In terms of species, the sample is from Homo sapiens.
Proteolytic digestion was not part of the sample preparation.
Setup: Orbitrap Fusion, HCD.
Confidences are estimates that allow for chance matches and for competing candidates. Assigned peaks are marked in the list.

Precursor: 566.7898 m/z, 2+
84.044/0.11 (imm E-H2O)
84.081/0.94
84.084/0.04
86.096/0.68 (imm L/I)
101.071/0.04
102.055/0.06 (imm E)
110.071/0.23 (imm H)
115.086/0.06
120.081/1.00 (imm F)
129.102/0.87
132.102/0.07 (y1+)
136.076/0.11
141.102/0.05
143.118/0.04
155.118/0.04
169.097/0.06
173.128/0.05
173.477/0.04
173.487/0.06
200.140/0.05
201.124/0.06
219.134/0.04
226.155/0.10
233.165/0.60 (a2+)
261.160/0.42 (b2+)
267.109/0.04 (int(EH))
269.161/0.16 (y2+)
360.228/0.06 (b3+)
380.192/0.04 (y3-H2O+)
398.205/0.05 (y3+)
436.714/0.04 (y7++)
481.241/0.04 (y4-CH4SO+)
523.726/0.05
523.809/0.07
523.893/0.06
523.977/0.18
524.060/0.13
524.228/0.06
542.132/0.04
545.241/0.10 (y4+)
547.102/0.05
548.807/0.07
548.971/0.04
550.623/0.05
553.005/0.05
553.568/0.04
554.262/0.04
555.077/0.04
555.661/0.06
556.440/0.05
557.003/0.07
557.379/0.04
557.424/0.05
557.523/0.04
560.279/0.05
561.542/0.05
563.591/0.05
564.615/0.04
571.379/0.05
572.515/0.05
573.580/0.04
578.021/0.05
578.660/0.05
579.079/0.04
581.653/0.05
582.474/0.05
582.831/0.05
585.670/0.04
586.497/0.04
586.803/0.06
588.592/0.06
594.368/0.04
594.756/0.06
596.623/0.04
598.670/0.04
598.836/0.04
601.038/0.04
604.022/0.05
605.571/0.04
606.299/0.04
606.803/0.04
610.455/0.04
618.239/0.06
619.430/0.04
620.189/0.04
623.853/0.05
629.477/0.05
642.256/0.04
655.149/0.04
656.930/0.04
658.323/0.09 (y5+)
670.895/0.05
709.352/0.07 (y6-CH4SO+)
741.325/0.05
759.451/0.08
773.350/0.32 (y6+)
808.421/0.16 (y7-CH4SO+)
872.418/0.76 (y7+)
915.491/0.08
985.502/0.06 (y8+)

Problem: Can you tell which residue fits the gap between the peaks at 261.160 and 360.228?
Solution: Delta = 99.068; match: valine (V) (residue mass 99.068).

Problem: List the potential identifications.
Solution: FLVDIM(+15.99)EHL
Reliability: almost certain

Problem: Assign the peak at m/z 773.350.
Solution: m/z 773.350 is due to y6+, that is, the last 6 residues (DIMEHL), charge 1+.